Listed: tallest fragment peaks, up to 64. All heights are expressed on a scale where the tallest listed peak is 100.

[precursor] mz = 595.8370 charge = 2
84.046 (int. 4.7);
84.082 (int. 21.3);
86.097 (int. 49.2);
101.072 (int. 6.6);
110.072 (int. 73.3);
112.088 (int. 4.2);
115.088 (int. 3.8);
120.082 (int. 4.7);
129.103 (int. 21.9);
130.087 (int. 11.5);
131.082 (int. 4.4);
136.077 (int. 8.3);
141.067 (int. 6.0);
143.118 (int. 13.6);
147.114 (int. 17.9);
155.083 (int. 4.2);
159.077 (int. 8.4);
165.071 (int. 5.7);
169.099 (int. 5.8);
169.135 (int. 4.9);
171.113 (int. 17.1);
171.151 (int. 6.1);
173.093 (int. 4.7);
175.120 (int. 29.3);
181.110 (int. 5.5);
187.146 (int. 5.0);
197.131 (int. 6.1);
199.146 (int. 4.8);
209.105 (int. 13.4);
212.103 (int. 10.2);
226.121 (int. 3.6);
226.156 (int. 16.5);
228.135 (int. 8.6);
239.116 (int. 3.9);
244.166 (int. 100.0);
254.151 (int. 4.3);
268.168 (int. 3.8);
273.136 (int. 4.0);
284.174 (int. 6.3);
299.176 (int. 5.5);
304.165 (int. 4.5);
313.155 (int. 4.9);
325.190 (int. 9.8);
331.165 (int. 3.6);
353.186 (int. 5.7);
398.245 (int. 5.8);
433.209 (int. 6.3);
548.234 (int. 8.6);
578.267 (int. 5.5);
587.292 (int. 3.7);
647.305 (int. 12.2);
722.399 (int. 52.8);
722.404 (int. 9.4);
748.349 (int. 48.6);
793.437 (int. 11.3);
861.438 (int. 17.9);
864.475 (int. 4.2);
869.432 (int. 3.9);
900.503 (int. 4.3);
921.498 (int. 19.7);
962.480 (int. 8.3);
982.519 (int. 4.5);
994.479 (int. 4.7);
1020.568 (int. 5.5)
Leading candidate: AVVGAAPAGPAGPR
Confidence in the match: 90%
Runners-up: none found
Chemical formula: C52H87N17O15
Precursor mass error: +2.3 ppm
Matched intensity: 23%
Cleavages seen: 6 of 13
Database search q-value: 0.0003
Source protein: Serine/threonine-protein kinase pkn1 (pkn1, A0ABY3ZCT3)
Location: 56-69
Organism: Streptomyces rimosus
Order not shown by the fragments: A1-V2, P7-P13
Matched peaks: 112.088 immonium R-NH3, 143.118 a_2, 171.113 b_2, 175.120 y_1, 226.121 internal PAG, 228.135 internal VGA, 299.176 internal VGAA, 353.186 y_8-NH3++, 398.245 b_5, 722.399 y_8, 793.437 y_9, 864.475 y_10, 921.498 y_11, 1020.568 y_12

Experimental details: organism=Streptomyces rimosus subsp. rimosus. The sample: material: cells. The digestion used trypsin. Instrument = Q Exactive HF. Note that fragments of known charge are reported as if singly charged.